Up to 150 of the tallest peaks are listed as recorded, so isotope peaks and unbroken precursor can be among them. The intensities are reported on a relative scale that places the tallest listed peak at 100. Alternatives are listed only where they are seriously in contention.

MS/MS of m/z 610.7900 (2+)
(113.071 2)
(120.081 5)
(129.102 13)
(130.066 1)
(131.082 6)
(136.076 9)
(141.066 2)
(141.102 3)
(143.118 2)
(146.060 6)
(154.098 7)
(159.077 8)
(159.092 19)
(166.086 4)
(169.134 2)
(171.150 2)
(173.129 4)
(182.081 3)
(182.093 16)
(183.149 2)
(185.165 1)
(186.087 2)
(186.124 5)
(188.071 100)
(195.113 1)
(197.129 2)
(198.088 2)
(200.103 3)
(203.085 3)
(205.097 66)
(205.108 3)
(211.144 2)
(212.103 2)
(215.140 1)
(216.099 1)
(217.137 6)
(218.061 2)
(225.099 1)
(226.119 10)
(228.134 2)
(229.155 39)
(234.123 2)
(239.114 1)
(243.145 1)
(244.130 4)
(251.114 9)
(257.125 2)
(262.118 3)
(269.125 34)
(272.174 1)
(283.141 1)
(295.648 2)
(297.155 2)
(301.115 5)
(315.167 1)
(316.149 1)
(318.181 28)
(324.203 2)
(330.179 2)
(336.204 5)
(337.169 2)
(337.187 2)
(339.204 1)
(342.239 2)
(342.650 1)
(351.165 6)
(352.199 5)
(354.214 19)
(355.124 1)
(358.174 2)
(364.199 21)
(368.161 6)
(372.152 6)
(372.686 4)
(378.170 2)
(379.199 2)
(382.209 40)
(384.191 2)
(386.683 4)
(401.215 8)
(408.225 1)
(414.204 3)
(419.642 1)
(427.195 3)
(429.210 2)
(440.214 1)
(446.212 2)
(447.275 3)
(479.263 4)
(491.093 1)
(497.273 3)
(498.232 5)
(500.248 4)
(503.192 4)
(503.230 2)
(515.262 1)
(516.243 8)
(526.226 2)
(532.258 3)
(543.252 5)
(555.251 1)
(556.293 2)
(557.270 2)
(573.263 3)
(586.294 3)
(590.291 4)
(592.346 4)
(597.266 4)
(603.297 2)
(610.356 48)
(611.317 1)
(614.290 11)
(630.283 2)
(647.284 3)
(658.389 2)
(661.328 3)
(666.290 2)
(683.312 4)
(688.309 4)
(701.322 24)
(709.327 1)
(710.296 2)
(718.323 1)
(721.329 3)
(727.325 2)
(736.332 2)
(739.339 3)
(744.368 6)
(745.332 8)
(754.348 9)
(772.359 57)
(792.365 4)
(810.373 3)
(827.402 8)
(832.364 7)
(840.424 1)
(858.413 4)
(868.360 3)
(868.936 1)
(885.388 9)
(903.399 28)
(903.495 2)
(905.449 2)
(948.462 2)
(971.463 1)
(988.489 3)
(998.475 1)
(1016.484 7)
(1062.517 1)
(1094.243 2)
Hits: {"ASGGKDGQAMLW": 0.99}
PTMs: none; Elemental formula: C52H81N15O17S; Theoretical neutral mass: 1219.5656 Da; Matched intensity: 35%; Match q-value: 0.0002; Source protein: Small ribosomal subunit protein RACK1 (rack-1, Q21215); Measured neutral mass: 1219.565 Da; Cleavage: one end was not made by the enzyme
Identified fragments: 131.08 (a2), 141.07 (b2-H2O), 159.08 (b2), 159.09 (imm W), 198.09 (b3-H2O), 205.10 (y1), 216.10 (b3), 243.15 (GGK internal), 257.13 (GQA internal), 301.12 (DGQ internal), 318.18 (y2), 330.18 (SGGK internal), 342.65 (b8-NH3++), 351.17 (b8++), 358.17 (GGKD internal), 372.15 (DGQA internal), 378.17 (b9-NH3++), 384.19 (b5-NH3), 386.68 (b9++), 401.22 (b5), 429.21 (KDGQ internal), 498.23 (b6-H2O), 516.24 (b6), 555.25 (b7-H2O), 573.26 (b7), 683.31 (b8-H2O), 688.31 (y6-NH3), 701.32 (b8), 744.37 (a9), 754.35 (b9-H2O), 772.36 (b9), 885.39 (b10-H2O), 903.40 (b10), 948.46 (y8), 988.49 (a11), 998.48 (b11-H2O), 1016.48 (b11)

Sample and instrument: The sample was prepared from Caenorhabditis elegans. The sample: strain: syp-4::ha(ie29); gfp::cosa-1(meIs8); genotype: HA-tagged SYP-4, GFP-tagged COSA-1; material: meiotic nuclei from germline; time: young adult (48 hours after L1); medium: peptone-enriched nematode growth medium with E. coli OP50; treatment: bait: anti-HA antibody (SYP-4::HA); extract: anti-HA immunoprecipitation, in-gel digestion. The digest was prepared with chymotrypsin.